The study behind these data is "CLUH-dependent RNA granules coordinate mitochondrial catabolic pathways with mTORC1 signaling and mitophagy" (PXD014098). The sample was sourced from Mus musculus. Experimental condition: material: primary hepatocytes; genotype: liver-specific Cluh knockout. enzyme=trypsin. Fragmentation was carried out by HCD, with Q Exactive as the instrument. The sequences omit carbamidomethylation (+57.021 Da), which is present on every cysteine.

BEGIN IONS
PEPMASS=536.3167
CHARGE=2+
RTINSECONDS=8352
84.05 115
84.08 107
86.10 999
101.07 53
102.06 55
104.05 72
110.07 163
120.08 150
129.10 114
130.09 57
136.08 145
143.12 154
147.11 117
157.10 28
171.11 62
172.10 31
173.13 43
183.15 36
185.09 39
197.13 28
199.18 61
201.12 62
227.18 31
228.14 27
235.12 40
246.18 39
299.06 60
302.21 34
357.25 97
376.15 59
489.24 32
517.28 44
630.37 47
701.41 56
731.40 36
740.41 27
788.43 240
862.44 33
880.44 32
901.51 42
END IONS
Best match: GLISALCPLK
Confidence: confident, 99%
Modifications: only the fixed ones; Precursor error: +2.8 ppm; Intensity explained: 64%; Bond coverage: 7 of 9; From protein: Monocyte differentiation antigen CD14 (Cd14, P10810); Protein's organism: Mus musculus; Neutral mass: 1070.619 Da; Order not fixed by the main ion series: G1-L2, P8-L9
Peak identities:
- imm. K-NH3, 84.08
- imm. L/I, 86.10
- y1-H2O, 129.10
- y1-NH3, 130.09
- a2, 143.12
- y1, 147.11
- b2, 171.11
- internal-IS-CO, 173.13
- internal-LI-CO, 199.18
- internal-IS, 201.12
- internal-LI, 227.18
- y3, 357.25
- y4, 517.28
- y5, 630.37
- y6, 701.41
- y7, 788.43
- y8, 901.51